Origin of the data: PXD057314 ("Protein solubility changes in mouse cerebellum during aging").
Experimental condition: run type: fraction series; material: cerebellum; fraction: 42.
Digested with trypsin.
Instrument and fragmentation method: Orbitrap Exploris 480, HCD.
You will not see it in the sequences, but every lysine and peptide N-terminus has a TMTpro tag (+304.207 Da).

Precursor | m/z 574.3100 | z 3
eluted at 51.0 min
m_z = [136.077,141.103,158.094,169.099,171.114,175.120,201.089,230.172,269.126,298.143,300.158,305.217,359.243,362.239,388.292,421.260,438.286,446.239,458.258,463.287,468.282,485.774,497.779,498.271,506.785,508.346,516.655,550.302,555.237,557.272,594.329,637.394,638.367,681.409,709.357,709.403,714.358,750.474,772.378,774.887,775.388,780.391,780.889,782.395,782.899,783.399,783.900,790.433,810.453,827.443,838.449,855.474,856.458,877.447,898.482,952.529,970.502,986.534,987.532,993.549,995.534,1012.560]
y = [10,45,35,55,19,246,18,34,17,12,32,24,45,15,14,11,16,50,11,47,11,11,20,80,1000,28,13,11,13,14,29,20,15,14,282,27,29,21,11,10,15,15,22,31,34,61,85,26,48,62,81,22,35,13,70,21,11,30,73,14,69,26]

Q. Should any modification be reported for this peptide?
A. No, nothing to report.

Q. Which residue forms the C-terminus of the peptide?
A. It is arginine (R).

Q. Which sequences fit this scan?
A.
* GTMDPALREAAER - 99%

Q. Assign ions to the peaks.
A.
506.785	y9++
709.357	b4
175.120	y1
498.271	y9-NH3++
898.482	y8-NH3
995.534	y9-NH3
827.443	y7-NH3
169.099	internal-PA
446.239	y4
463.287	b2
141.103	internal-PA-CO
158.094	y1-NH3
714.358	y6-NH3
594.329	b3
1012.560	y9
305.217	whole tag
497.779	y9-H2O++
201.089	internal-EA
438.286	internal-PALR
638.367	internal-PALREA
362.239	b1
557.272	y5-H2O
877.447	b6
458.258	y8++

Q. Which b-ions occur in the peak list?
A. b1, b2, b3, b4 and b6.